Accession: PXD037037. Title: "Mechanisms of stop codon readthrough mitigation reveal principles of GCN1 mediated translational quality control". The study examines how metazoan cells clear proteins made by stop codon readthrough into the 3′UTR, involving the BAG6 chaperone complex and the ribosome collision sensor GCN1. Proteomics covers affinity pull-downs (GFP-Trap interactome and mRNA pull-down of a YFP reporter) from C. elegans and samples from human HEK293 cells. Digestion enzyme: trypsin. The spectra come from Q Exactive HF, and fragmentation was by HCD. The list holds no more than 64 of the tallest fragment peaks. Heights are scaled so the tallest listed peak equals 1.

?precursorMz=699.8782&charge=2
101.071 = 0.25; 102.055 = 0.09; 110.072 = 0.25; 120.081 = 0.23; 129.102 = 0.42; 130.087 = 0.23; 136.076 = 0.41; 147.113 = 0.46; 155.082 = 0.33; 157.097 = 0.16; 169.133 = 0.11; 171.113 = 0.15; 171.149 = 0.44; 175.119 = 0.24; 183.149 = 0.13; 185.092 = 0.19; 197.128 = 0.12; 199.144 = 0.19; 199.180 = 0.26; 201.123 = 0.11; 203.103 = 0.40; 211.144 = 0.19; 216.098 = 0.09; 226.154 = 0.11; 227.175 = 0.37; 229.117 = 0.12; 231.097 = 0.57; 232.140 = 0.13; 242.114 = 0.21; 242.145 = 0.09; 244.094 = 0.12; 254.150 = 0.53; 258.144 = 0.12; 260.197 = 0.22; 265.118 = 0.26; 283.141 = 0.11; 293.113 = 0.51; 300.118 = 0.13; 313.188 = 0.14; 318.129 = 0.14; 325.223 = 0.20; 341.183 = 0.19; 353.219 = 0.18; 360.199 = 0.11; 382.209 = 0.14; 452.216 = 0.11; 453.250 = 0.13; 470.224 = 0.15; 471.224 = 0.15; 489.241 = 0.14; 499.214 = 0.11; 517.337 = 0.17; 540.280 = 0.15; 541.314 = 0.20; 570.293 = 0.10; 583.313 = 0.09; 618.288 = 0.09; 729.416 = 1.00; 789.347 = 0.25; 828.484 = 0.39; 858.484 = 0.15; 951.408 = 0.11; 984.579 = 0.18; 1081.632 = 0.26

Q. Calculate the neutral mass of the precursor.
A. 1397.742 Da; that is (m/z − 1.00728) times 2.

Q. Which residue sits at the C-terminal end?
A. Residue: lysine (K).

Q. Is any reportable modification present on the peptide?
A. No reportable modification.

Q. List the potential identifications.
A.
  TESPGVVPDGTVLK | near certain, 99%

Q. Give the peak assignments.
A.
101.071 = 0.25 unassigned; 102.055 = 0.09 imm. E; 110.072 = 0.25 unassigned; 120.081 = 0.23 unassigned; 129.102 = 0.42 y1-H2O; 130.087 = 0.23 y1-NH3; 136.076 = 0.41 unassigned; 147.113 = 0.46 y1; 155.082 = 0.33 unassigned; 157.097 = 0.16 unassigned; 169.133 = 0.11 unassigned; 171.113 = 0.15 unassigned; 171.149 = 0.44 unassigned; 175.119 = 0.24 unassigned; 183.149 = 0.13 unassigned; 185.092 = 0.19 unassigned; 197.128 = 0.12 unassigned; 199.144 = 0.19 unassigned; 199.180 = 0.26 unassigned; 201.123 = 0.11 unassigned; 203.103 = 0.40 a2; 211.144 = 0.19 unassigned; 216.098 = 0.09 unassigned; 226.154 = 0.11 unassigned; 227.175 = 0.37 unassigned; 229.117 = 0.12 unassigned; 231.097 = 0.57 b2; 232.140 = 0.13 unassigned; 242.114 = 0.21 internal SPG; 242.145 = 0.09 unassigned; 244.094 = 0.12 unassigned; 254.150 = 0.53 internal PGV; 258.144 = 0.12 internal GTV; 260.197 = 0.22 y2; 265.118 = 0.26 unassigned; 283.141 = 0.11 unassigned; 293.113 = 0.51 unassigned; 300.118 = 0.13 b3-H2O; 313.188 = 0.14 unassigned; 318.129 = 0.14 b3; 325.223 = 0.20 unassigned; 341.183 = 0.19 internal SPGV; 353.219 = 0.18 internal PGVV; 360.199 = 0.11 unassigned; 382.209 = 0.14 unassigned; 452.216 = 0.11 unassigned; 453.250 = 0.13 unassigned; 470.224 = 0.15 internal PDGTV; 471.224 = 0.15 unassigned; 489.241 = 0.14 unassigned; 499.214 = 0.11 unassigned; 517.337 = 0.17 y5; 540.280 = 0.15 unassigned; 541.314 = 0.20 y11++; 570.293 = 0.10 unassigned; 583.313 = 0.09 internal PDGTVL; 618.288 = 0.09 unassigned; 729.416 = 1.00 y7; 789.347 = 0.25 unassigned; 828.484 = 0.39 y8; 858.484 = 0.15 unassigned; 951.408 = 0.11 unassigned; 984.579 = 0.18 y10; 1081.632 = 0.26 y11

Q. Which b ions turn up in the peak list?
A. b2 and b3.

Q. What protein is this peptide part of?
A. UTP--glucose-1-phosphate uridylyltransferase (CELE_D1005.2, Q18910, Caenorhabditis elegans), residues 442 to 455.

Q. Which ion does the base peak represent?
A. Ion: y7. m/z: 729.416. Corresponds to the last 7 residues (PDGTVLK), charge 1+.

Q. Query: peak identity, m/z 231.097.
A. m/z 231.097 corresponds to b2, i.e. the first 2 residues (TE), charge 1+.